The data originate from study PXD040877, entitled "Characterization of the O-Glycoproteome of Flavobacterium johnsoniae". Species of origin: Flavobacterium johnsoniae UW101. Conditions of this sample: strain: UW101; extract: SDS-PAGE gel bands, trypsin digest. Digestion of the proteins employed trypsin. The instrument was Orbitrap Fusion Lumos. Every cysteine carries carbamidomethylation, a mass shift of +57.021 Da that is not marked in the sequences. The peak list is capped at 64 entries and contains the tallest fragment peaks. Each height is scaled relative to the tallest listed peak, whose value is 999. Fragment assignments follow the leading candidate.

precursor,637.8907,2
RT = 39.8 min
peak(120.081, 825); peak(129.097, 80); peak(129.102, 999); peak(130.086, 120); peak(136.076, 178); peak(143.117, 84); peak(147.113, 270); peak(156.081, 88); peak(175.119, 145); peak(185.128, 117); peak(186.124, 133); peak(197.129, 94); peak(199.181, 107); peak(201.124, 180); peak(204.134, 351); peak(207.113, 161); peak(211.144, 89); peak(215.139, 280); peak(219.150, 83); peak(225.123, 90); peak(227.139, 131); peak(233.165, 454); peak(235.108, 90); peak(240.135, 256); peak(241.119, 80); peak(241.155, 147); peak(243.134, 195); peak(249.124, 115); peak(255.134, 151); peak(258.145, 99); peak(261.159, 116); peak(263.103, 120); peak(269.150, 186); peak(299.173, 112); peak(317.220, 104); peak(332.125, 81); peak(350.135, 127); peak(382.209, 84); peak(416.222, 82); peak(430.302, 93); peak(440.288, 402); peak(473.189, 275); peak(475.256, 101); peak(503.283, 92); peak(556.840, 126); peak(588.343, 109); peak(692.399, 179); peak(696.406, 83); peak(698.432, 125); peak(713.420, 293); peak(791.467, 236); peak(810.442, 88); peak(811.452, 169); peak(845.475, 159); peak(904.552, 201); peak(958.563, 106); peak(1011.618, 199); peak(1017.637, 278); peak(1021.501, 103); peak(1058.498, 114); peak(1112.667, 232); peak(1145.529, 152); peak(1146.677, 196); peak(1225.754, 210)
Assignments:
  147.113 y1
  204.134 y2
  317.220 y3
  430.302 y4
  692.399 y6
  791.467 y7
  904.552 y8
  1017.637 y9
  1146.677 y10
  258.145 b2
  845.475 b7
  958.563 b8
  129.102 y1-H2O
  130.086 y1-NH3
  186.124 y2-H2O
  240.135 b2-H2O
  241.119 b2-NH3
  713.420 b6-NH3
  475.256 int. IVFD
  120.081 imm. F
Top candidate: KEIIVFDILGK
Probability: 99%
Modifications: none; Theoretical neutral mass: 1273.7646 Da; Precursor error: +1.8 ppm; Cleavages seen: 9 of 10; Source protein: Secretion system C-terminal sorting domain-containing protein (Fjoh_0547, A5FMH8); Organism: Flavobacterium johnsoniae; Measured neutral mass: 1273.767 Da; Peptide ends: one end was not made by the enzyme